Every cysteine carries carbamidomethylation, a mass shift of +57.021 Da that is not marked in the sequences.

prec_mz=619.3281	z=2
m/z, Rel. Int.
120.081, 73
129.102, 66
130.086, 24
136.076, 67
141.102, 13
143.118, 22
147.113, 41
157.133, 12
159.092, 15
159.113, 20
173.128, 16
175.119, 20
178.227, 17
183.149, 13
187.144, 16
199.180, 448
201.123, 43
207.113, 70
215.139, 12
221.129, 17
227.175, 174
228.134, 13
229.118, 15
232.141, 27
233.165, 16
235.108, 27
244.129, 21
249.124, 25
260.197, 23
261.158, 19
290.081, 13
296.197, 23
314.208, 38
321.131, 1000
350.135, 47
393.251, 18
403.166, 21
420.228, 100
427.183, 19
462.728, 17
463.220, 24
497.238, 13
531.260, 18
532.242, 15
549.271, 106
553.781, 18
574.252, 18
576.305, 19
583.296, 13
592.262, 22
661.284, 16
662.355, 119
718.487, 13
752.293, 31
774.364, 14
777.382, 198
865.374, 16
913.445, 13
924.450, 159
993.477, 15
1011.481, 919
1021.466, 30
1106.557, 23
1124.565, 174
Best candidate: ILSFDIECIK
Confidence: 0.99
PTMs: only the fixed ones; Theoretical neutral mass: 1236.6424 Da; Precursor error: -0.6 ppm; Backbone bonds with an ion: 9 of 9; Neutral mass: 1236.642 Da
Identified fragments: Imm-F (120.081), y1-H2O (129.102), y1-NH3 (130.086), y1 (147.113), internal LS-CO (173.128), a2 (199.180), internal LS (201.123), internal SF-CO (207.113), b2 (227.175), internal DI (229.118), internal SF (235.108), y2 (260.197), internal EC (290.081), b3-H2O (296.197), b3 (314.208), internal SFD (350.135), internal IEC (403.166), y3 (420.228), y7²⁺ (462.728), internal LSFD (463.220), y8-H2O²⁺ (497.238), y4-H2O (531.260), y4-NH3 (532.242), y4 (549.271), y9-H2O²⁺ (553.781), b5 (576.305), y5 (662.355), y6 (777.382), y7 (924.450), y8-H2O (993.477), y8 (1011.481), y9-H2O (1106.557), y9 (1124.565)

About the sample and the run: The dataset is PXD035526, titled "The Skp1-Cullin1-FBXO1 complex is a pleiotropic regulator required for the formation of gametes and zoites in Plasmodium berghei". The material is from Plasmodium berghei anka. Experimental condition: strain: ANKA; extract: anti-HA co-immunoprecipitation.